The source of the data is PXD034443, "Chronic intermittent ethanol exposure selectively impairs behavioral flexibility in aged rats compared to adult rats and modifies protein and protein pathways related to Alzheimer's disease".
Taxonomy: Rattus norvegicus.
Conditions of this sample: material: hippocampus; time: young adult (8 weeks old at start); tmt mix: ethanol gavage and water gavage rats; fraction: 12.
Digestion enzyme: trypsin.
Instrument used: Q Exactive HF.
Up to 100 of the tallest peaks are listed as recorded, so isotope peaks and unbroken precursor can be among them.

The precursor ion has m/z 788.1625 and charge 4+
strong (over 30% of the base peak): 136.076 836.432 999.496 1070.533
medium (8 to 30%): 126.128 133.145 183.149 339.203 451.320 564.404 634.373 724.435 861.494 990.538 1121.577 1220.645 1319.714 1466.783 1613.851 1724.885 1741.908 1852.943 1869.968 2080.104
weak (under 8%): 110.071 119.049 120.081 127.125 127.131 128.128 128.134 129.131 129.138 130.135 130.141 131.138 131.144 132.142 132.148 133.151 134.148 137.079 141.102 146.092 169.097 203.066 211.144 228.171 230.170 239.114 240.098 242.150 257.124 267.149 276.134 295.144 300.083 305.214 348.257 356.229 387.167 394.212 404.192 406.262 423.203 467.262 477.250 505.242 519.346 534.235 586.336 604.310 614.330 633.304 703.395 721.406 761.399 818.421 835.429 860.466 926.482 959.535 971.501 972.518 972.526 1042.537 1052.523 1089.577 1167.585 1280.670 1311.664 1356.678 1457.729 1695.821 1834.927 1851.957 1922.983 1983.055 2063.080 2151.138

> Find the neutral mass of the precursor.
3148.621 Da, calculated as (m/z − 1.00728) × 4.

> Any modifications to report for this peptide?
Yes, specifically a TMTpro tag on the N-terminus, carbamidomethylation on C19 and a TMTpro tag on K21.

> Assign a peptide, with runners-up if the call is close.
[TMTpro]-TLDSDYAPLQQFFVVMEHC[Carbamidomethyl]LK[TMTpro]
ID confidence: confident, 99%
Next best: n/a

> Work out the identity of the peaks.
y1	451.320
y2	564.404
y3	724.435
y4	861.494
y5	990.538
y6	1121.577
y7	1220.645
y8	1319.714
y9	1466.783
y10	1613.851
y11	1741.908
y12	1869.968
y13	1983.055
y14	2080.104
y15	2151.138
b1	406.262
b2	519.346
b3	634.373
b4	721.406
b5	836.432
b6	999.496
b7	1070.533
b8	1167.585
b9	1280.670
y5-H2O	972.526
y11-NH3	1724.885
y12-H2O	1851.957
y12-NH3	1852.943
y12-H2O^2	926.482
y14-NH3	2063.080
b4-H2O	703.395
b5-H2O	818.421
b7-H2O	1052.523
a6	971.501
a7	1042.537
internal AP-CO	141.102
internal AP	169.097
internal PL-CO	183.149
internal DS	203.066
internal PL	211.144
internal LQ	242.150
internal QQ	257.124
internal FF-CO	267.149
internal QF	276.134
internal FF	295.144
internal PLQ	339.203
internal FFV	394.212
internal QQF	404.192
internal QFF	423.203
internal PLQQ	467.262
internal FVVM	477.250
internal PLQQF	614.330
internal PLQQFF	761.399
Imm-H	110.071
Imm-F	120.081
Imm-Y	136.076
tag ion	305.214
reporter ion	126.128
reporter ion	127.125
reporter ion	127.131
reporter ion	128.128
reporter ion	128.134
reporter ion	129.131
reporter ion	129.138
reporter ion	130.135
reporter ion	130.141
reporter ion	131.138
reporter ion	131.144
reporter ion	132.142
reporter ion	132.148
reporter ion	133.145
reporter ion	133.151
reporter ion	134.148
Imm-Y isotope	137.079

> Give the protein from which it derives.
Protein RUFY3 (Rufy3, Q5FVJ0), residues 93 to 113.

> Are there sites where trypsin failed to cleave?
Zero.